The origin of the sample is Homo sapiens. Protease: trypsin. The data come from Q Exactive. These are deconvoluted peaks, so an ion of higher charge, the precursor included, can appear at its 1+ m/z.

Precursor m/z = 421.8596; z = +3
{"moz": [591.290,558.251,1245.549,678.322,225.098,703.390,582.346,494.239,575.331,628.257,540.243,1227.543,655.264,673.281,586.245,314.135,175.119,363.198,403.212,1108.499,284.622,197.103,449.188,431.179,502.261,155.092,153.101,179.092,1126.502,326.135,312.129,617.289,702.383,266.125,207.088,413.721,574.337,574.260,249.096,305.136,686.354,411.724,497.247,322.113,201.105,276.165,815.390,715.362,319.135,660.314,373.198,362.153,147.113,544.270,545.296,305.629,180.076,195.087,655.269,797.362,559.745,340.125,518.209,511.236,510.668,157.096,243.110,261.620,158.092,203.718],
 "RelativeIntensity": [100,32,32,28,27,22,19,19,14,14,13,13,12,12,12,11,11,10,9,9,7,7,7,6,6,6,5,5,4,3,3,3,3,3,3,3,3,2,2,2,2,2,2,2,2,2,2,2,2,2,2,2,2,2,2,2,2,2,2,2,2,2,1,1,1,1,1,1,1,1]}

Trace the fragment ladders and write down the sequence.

A neutral mass of 1262.557 Da follows from the precursor at m/z 421.8596 with charge 3+.

y ladder, read from the C-terminal end, beginning with water plus a proton (19.018):
y1 175.119: +156.101 = R
y2 276.165: +101.046 = T
y3 363.198: +87.033 = S
y4 494.239: +131.041 = M
y5 591.290: +97.051 = P
y6 678.322: +87.032 = S
y? 1126.502: +448.180 = an unread stretch
Difference between MH+ and the last y ion: 137.06 = H

Start at 1.007 (a proton) and follow the b series from the N-terminus:
b2 225.098: +224.091 = possibly H + S
b3 362.153: +137.055 = H
b4 449.188: +87.035 = S
b5 586.245: +137.057 = H
b6 673.281: +87.036 = S

Between the cleavages of b 225.098 and y 1126.502, by the precursor mass: 87.03 = S

HSHSHSPMSTR matches; calculated mass 1262.557 Da.

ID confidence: near certain
Annotation: 175.119 [y1], 276.165 [y2], 363.198 [y3], 494.239 [y4], 591.290 [y5], 678.322 [y6], 1126.502 [y10], 225.098 [b2], 362.153 [b3], 449.188 [b4], 586.245 [b5], 673.281 [b6], 158.092 [y1-NH3], 574.260 [y5-NH3], 660.314 [y6-H2O], 511.236 [y9-H2O++], 1108.499 [y10-H2O], 207.088 [b2-H2O], 431.179 [b4-H2O], 284.622 [b5-H2O++], 655.269 [b6-H2O], 197.103 [a2], 558.251 [a5], 312.129 [SHS internal]